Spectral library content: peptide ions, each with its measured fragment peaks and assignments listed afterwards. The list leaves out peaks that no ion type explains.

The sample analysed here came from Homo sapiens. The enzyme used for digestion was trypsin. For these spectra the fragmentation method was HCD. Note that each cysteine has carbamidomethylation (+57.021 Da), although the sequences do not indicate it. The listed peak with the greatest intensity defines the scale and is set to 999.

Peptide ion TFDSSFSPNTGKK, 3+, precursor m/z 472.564
120.081; 999 = imm F / 129.102; 166 = y1-18 / 130.087; 36 = y1-17 / 147.113; 50 = y1 / 221.128; 463 = a2 /
249.123; 55 = b2 / 322.690; 58 = y6^2 / 332.229; 29 = y3 / 370.171; 31 = PNTG internal / 433.276; 42 = y4 /
547.320; 53 = y5 / 644.373; 264 = y6 / 713.392; 29 = y7-18 / 731.406; 183 = y7 / 878.475; 58 = y8 /
965.510; 45 = y9
Estimated confidence: 99%

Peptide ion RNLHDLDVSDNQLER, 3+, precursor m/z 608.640
110.071; 365 = imm H / 175.119; 265 = y1 / 229.118; 101 = DL internal / 261.152; 213 = b4^2 / 318.664; 944 = b5^2 /
356.236; 80 = a3 / 375.205; 127 = b6^2 / 384.235; 195 = b3 / 417.247; 78 = y3 / 432.719; 999 = b7^2 /
521.293; 141 = b4 / 636.323; 239 = b5 / 659.347; 223 = y5 / 774.368; 168 = y6 / 861.409; 476 = y7 /
864.436; 244 = b7 / 960.474; 175 = y8 / 1075.507; 255 = y9
Estimated confidence: 99%

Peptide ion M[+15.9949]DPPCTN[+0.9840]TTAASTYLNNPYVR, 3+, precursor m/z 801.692
136.076; 893 = imm Y / 175.119; 357 = y1 / 199.072; 116 = b2-64 / 212.103; 80 = NP internal / 263.070; 390 = b2 /
355.145; 102 = PPC internal / 360.124; 129 = b3 / 456.190; 81 = PPCT internal / 517.279; 114 = y4-17 / 534.305; 657 = y4 /
571.216; 226 = PPCTN[+0.9840] internal / 617.210; 136 = b5 / 631.316; 72 = y5-17 / 648.345; 393 = y5 / 654.253; 78 = b6-64 /
718.254; 79 = b6 / 745.372; 75 = y6-17 / 762.391; 999 = y6 / 833.281; 70 = b7 / 875.475; 912 = y7 /
934.327; 103 = b8 / 1017.368; 155 = b9-18 / 1035.374; 99 = b9 / 1038.536; 687 = y8 / 1106.426; 83 = b10 /
1122.567; 66 = y9-17 / 1139.588; 271 = y9 / 1177.462; 85 = b11 / 1226.613; 420 = y10 / 1297.669; 194 = y11 /
1368.688; 67 = y12
Estimated confidence: 98%

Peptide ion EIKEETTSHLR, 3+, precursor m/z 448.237
110.071; 534 = imm H / 112.087; 97 = imm R-17 / 158.093; 164 = y1-17 / 161.092; 239 = TS-28 internal / 171.076; 124 = TS-18 internal /
175.119; 999 = y1 / 189.088; 111 = TS internal / 213.135; 353 = y3^2 / 215.139; 721 = a2 / 225.099; 128 = SH internal /
256.651; 259 = y4^2 / 288.203; 949 = y2 / 307.175; 89 = y5^2 / 357.698; 88 = y6^2 / 413.215; 119 = y7-18^2 /
425.263; 545 = y3 / 442.233; 207 = precursor-18^3 / 477.737; 148 = y8-18^2 / 482.263; 265 = b4-18 / 495.272; 88 = y4-17 /
512.296; 924 = y4 / 550.790; 200 = y9^2 / 611.305; 156 = b5-18 / 613.341; 618 = y5 / 714.388; 387 = y6 /
843.432; 252 = y7 / 972.470; 368 = y8
Estimated confidence: 99%

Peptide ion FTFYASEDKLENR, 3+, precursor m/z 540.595
120.081; 999 = imm F / 136.076; 278 = imm Y / 159.076; 23 = AS internal / 175.119; 55 = y1 / 207.113; 68 = YA-28 internal /
221.128; 309 = a2 / 231.113; 69 = b2-18 / 235.110; 19 = YA internal / 244.128; 28 = DK internal / 249.123; 100 = b2 /
283.145; 181 = FY-28 internal / 289.163; 83 = y2 / 311.139; 95 = FY internal / 330.195; 27 = y5^2 / 332.109; 16 = SED internal /
378.186; 24 = b3-18 / 387.707; 25 = y6^2 / 418.206; 45 = y3 / 443.228; 19 = y7-18^2 / 487.233; 17 = y8-17^2 /
495.748; 96 = y8^2 / 522.260; 25 = y9-18^2 / 531.275; 212 = y9^2 / 612.801; 83 = y10^2 / 659.381; 110 = y5 /
686.333; 42 = y11^2 / 757.395; 17 = y6-17 / 774.415; 109 = y6 / 903.456; 69 = y7 / 972.481; 16 = y8-18 /
973.471; 19 = y8-17 / 990.485; 195 = y8 / 1043.516; 29 = y9-18 / 1061.525; 166 = y9 / 1224.603; 56 = y10
Estimated confidence: 99%

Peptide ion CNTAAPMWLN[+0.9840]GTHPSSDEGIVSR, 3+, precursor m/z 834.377
110.071; 121 = imm H / 133.043; 216 = a1 / 159.092; 84 = imm W / 175.119; 74 = y1 / 201.105; 99 = PM-28 internal /
216.097; 58 = NT internal / 229.100; 133 = PM internal / 258.055; 109 = b2-17 / 262.151; 42 = y2 / 275.081; 351 = b2 /
358.119; 217 = b3-18 / 359.102; 86 = b3-17 / 361.220; 43 = y3 / 376.128; 242 = b3 / 415.180; 164 = PMW internal /
429.155; 155 = b4-18 / 430.141; 77 = b4-17 / 447.165; 104 = b4 / 500.191; 58 = b5-18 / 501.179; 70 = b5-17 /
518.204; 50 = b5 / 523.757; 35 = y10^2 / 528.261; 49 = PMWL internal / 531.324; 97 = y5 / 592.289; 57 = y11^2 /
643.290; 106 = PMWLN[+0.9840] internal / 660.368; 198 = y6 / 662.314; 37 = y13-18^2 / 671.325; 97 = y13^2 / 728.838; 58 = y14^2 /
785.377; 109 = y15^2 / 862.427; 64 = y8 / 869.905; 36 = y16-17^2 / 878.420; 147 = y16^2 / 943.941; 54 = y17^2 /
949.456; 84 = y9 / 983.464; 58 = y18-18^2 / 992.464; 444 = y18^2 / 1027.988; 98 = y19^2 / 1028.486; 150 = y19^2 13C /
1046.510; 999 = y10 / 1063.510; 47 = y20^2 / 1183.572; 231 = y11 / 1284.621; 62 = y12 / 1341.640; 238 = y13 /
1456.670; 168 = y14 / 1569.749; 97 = y15 / 1755.822; 35 = y16
Estimated confidence: 99%